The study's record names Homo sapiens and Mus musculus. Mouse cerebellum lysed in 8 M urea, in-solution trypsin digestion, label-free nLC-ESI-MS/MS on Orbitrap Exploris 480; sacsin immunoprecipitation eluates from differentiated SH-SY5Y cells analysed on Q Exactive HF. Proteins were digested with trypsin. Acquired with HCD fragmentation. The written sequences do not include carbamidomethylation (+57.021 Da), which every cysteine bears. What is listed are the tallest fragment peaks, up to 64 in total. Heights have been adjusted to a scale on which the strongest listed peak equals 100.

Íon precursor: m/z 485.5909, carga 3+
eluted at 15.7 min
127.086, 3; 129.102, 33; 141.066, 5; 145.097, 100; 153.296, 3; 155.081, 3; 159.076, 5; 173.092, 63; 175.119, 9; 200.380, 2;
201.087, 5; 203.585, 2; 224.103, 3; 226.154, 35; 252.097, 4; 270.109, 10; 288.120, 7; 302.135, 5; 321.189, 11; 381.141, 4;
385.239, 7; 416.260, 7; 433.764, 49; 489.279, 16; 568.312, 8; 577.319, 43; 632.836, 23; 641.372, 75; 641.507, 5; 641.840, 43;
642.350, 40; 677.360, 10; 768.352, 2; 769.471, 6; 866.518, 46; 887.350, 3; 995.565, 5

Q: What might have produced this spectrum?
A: TAEGTEPKPQGAIR
P(correct): 99%

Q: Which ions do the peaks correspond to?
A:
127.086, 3 ?; 129.102, 33 ?; 141.066, 5 int GT-18; 145.097, 100 a2; 153.296, 3 ?; 155.081, 3 b2-18; 159.076, 5 int GT; 173.092, 63 b2; 175.119, 9 y1; 200.380, 2 ?;
201.087, 5 int AE; 203.585, 2 ?; 224.103, 3 ?; 226.154, 35 int PK; 252.097, 4 ?; 270.109, 10 int EGT-18; 288.120, 7 int EGT; 302.135, 5 b3; 321.189, 11 y6^2; 381.141, 4 ?;
385.239, 7 y7^2; 416.260, 7 y4; 433.764, 49 y8^2; 489.279, 16 y9-18^2; 568.312, 8 y11-18^2; 577.319, 43 y11^2; 632.836, 23 y12-18^2; 641.372, 75 y6; 641.507, 5 ?; 641.840, 43 y12^2;
642.350, 40 ?; 677.360, 10 y13^2; 768.352, 2 ?; 769.471, 6 y7; 866.518, 46 y8; 887.350, 3 ?; 995.565, 5 y9